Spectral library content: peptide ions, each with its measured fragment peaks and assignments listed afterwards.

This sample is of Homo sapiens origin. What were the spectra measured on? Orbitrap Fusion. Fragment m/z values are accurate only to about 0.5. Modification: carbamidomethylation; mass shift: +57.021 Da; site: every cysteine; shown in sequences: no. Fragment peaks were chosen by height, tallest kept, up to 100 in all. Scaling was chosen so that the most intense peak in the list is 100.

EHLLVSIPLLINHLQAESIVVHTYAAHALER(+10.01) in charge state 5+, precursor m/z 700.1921
173.1   19
183.2   50
185.1   24 = y1
199.2   21
211.2   45
221.1   16
227.2   16
237.2   15
239.1   15 = a2
249.1   38 = b2-H2O
251.1   16
252.1   13
267.1   71 = b2
268.1   14
282.2   12
318.4   12 = y5^2
324.3   26
362.2   33 = b3-H2O
365.2   16
380.2   87 = b3
381.2   25 = b3 13C
393.5   14
465.5   17
475.3   22 = b4-H2O
493.4   48 = b4
494.3   20 = b4 13C
498.3   23 = y4
521.6   16
562.4   12
565.5   12
574.4   13 = b5-H2O or b15^3
580.7   32
581.5   24
590.0   69 = y10^2
591.2   19
592.4   51 = b5
593.5   17 = b5 13C
600.2   32
609.1   30
635.4   15 = y5
639.5   28 = y11^2
643.4   17
644.4   13
656.6   18
661.4   54 = b6-H2O
662.4   29 = b6-H2O 13C
673.3   18
677.4   34
679.4   39 = b6
680.4   23
688.5   20
689.4   29
706.5   24 = y6
719.4   20
756.7   15
757.5   23
774.5   36 = b7-H2O
775.5   19 = b7-H2O 13C
777.5   32 = y7
778.5   18 = y7 13C
789.1   28
790.1   18
792.5   17 = b7
794.8   19
795.6   14
801.5   12
826.8   23
832.8   71 = y22^3
833.5   34
865.1   12
870.6   41
875.2   12
888.9   15 = y16^2
889.7   20
890.8   12
897.1   34
902.8   100 = y24^3
903.7   33
940.5   59 = y8
941.5   32 = y8 13C
942.6   17
944.6   26
953.2   30 = y17^2
954.2   16
1000.8   17
1009.8   34 = y18^2
1041.6   78 = y9
1042.5   46 = y9 13C
1043.5   17
1078.4   24 = y19^2
1135.3   28 = y20^2
1136.2   16
1178.6   56 = y10
1179.6   37 = y10 13C
1180.6   19
1192.2   15
1277.7   28 = y11
1278.7   17 = y11 13C
1279.6   13
1376.8   13 = y12
Assignment confidence: 0.99